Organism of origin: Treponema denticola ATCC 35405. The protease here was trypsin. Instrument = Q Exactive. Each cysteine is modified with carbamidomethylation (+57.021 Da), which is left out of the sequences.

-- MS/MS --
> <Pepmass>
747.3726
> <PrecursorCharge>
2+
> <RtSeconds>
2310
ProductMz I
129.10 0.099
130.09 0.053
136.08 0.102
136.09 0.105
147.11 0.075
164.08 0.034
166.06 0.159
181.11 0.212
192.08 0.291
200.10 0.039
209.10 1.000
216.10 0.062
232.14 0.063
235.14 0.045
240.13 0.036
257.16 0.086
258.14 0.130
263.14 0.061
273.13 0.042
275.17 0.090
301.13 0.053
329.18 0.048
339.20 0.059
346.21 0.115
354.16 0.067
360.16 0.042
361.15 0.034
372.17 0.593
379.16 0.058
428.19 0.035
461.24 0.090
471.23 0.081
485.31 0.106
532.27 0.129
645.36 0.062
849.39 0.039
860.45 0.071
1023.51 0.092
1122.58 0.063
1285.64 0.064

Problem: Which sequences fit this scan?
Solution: AHYVYSQIADAQK
Probability correct: 99%

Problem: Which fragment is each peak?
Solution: {"147.11": "y1", "275.17": "y2", "346.21": "y3", "461.24": "y4", "532.27": "y5", "645.36": "y6", "860.45": "y8", "1023.51": "y9", "1122.58": "y10", "1285.64": "y11", "209.10": "b2", "372.17": "b3", "471.23": "b4", "849.39": "b7", "129.10": "y1-H2O", "130.09": "y1-NH3", "257.16": "y2-H2O", "258.14": "y2-NH3", "329.18": "y3-NH3", "354.16": "b3-H2O", "181.11": "a2", "200.10": "int AQ", "216.10": "int SQ", "235.14": "int YV-CO", "263.14": "int YV", "273.13": "int HY-CO", "301.13": "int HY", "379.16": "int YSQ", "136.08": "Y immonium"}

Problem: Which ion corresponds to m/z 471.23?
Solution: The ion b4 gives the peak at m/z 471.23; it corresponds to the first 4 residues (AHYV), charge 1+.

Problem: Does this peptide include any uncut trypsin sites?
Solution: Missed sites: 0.